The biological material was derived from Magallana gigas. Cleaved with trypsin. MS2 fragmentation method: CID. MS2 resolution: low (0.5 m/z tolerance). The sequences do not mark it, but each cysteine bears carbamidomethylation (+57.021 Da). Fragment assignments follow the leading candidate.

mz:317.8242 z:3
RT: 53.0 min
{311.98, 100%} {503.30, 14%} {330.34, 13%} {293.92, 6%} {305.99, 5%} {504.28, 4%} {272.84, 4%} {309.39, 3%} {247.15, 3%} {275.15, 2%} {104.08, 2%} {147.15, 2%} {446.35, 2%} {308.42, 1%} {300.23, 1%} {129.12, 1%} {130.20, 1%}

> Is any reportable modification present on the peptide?
No modification to report.

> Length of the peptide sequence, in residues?
7 amino acid residues.

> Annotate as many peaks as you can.
y4++ 272.84
y5++ 330.34
p-H2O+++ 311.98

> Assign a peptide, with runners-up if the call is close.
EYDHLFK
Conf.: 0.99

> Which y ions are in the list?
y4 and y5.

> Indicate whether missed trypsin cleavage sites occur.
It has none.

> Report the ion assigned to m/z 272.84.
The ion y4++ gives the peak at m/z 272.84; it corresponds to the last 4 residues (HLFK), charge 2+.

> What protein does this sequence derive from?
Ras-related protein Rab-35 (A0A8W8KBX5), residues 4 to 10.